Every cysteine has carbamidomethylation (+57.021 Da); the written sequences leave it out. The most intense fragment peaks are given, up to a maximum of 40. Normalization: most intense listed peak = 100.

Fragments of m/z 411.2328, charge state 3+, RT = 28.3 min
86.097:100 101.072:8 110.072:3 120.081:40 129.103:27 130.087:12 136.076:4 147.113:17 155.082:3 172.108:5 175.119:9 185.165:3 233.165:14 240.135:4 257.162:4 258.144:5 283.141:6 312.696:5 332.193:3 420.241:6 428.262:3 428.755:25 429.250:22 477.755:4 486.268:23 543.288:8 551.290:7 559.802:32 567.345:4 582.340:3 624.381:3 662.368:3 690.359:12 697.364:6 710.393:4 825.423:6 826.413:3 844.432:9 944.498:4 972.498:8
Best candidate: IFDGRLTPGQK
Est. probability: 99%
Chemical formula: C55H90N16O16
Calculated monoisotopic mass: 1230.6721 Da
Mass error: +3.6 ppm
Backbone bonds with an ion: 6 of 10
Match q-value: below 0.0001
Measured neutral mass: 1230.677 Da
What each peak is: 86.097 (imm. L/I) | 120.081 (imm. F) | 559.802 (y10^2+) | 129.103 (y1-H2O) | 428.755 (y8^2+) | 486.268 (y9^2+) | 429.250 (y4) | 147.113 (y1) | 233.165 (a2) | 130.087 (y1-NH3) | 543.288 (b10^2+) | 101.072 (imm. Q) | 551.290 (y10-NH3^2+) | 283.141 (int. PGQ) | 420.241 (y8-NH3^2+) | 258.144 (y2-NH3) | 477.755 (y9-NH3^2+) | 257.162 (y2-H2O) | 428.262 (int. GRLT) | 332.193 (y3) | 155.082 (int. PG)

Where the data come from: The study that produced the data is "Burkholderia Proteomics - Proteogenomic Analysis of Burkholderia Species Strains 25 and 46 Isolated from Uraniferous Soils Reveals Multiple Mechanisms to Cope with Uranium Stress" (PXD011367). This sample is of Burkholderia sp. H5.7(2011) origin. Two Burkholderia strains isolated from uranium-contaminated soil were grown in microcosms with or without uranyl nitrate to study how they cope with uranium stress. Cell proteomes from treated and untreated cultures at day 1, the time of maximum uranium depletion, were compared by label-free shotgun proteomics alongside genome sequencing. Conditions of this sample: strain: SRS-46; genome: SAMN08567954; material: cells; treatment: untreated (no uranium); dose: 0 µM uranium; time: 1 day; medium: 4 M medium with 0.04% yeast extract. Cleavage enzyme: trypsin. Data were collected on Q Exactive.